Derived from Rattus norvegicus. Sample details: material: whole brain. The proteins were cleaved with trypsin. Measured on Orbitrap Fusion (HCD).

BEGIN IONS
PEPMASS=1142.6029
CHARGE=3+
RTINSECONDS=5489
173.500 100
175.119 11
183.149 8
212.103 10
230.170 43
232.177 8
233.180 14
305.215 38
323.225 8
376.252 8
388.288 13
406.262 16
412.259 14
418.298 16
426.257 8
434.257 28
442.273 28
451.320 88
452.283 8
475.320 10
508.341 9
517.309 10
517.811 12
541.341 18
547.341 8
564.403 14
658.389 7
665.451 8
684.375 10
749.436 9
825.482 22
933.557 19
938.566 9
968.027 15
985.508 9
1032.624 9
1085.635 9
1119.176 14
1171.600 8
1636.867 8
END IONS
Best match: (tmtpro)-HVGPGVLSMANAGPNTNGSQFFIC(cam)TIK(tmtpro) 90%
Chemical formula: C139[13C]14H243N37[15N]4O43S2; Precursor mass error: -0.4 ppm; Matched intensity: 42%; Backbone bonds with an ion: 10 of 26; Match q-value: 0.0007; From protein: Peptidyl-prolyl cis-trans isomerase F, mitochondrial (Ppif, P29117); Stretches of unproven order: G3-V6, L7-N11, A12-F21
Fragment ions: 212.10: internal-GPG | 305.22: whole tag | 426.26: b6^2 | 442.27: b1 | 451.32: y1 | 517.31: b8-18^2 | 517.81: b8-18^2 iso1 | 541.34: b2 | 564.40: y2 | 665.45: y3 | 684.38: b11^2 | 825.48: y4 | 938.57: y5 | 985.51: y15-18^2 | 1085.64: y6